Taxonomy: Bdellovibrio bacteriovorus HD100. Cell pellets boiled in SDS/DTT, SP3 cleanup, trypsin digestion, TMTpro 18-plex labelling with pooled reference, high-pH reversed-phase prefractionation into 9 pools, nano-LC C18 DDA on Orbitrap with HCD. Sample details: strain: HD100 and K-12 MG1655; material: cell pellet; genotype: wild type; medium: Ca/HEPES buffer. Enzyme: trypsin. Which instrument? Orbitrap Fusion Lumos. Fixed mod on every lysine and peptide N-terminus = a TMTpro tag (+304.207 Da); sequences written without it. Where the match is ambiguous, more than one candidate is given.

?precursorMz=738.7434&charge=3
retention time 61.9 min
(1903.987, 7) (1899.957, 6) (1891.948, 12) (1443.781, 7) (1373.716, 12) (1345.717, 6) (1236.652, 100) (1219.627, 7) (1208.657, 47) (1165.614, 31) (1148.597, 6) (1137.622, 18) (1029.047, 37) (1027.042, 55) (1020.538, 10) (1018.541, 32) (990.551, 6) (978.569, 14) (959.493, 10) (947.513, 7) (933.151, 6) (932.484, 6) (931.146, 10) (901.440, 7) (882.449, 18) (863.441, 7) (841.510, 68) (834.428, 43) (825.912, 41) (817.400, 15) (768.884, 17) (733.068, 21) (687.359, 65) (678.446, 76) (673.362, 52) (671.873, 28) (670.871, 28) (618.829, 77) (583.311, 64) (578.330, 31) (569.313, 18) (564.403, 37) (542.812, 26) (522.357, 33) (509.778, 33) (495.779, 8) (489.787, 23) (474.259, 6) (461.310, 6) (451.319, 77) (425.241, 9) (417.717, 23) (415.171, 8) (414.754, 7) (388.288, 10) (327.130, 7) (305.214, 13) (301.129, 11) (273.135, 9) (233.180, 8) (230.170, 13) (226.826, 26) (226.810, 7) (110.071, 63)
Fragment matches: 451.32 (y1); 564.40 (y2); 678.45 (y3); 841.51 (y4); 978.57 (y5); 489.79 (y5(2+)); 461.31 (b1); 834.43 (b4); 417.72 (b4(2+)); 947.51 (b5); 474.26 (b5(2+)); 1018.54 (b6); 509.78 (b6(2+)); 1165.61 (b7); 583.31 (b7(2+)); 1236.65 (b8); 618.83 (b8(2+)); 1373.72 (b9); 687.36 (b9(2+)); 768.88 (b10(2+)); 825.91 (b11(2+)); 882.45 (b12(2+)); 817.40 (b4-NH3); 1148.60 (b7-NH3); 1219.63 (b8-NH3); 990.55 (a6); 1137.62 (a7); 1208.66 (a8); 1345.72 (a9); 733.07 (precursor-NH3(3+)); 273.14 (int. HY-CO); 301.13 (int. HY); 415.17 (int. HYN); 110.07 (H immonium); 305.21 (whole tag)
Candidate sequences:
1) REEDLAFAHYNLK (0.99)
Elemental formula: C88[13C]14H158N22[15N]4O28; Precursor error: -0.3 ppm; Share of listed intensity explained: 69%; Cleavages seen: 10 of 12; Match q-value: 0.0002; From protein: Acyl-coenzyme A dehydrogenase (Bd2174, Q6ML47); Position in protein: 644-656; Observed mass: 2213.208 Da; Order taken from the database: E2-D4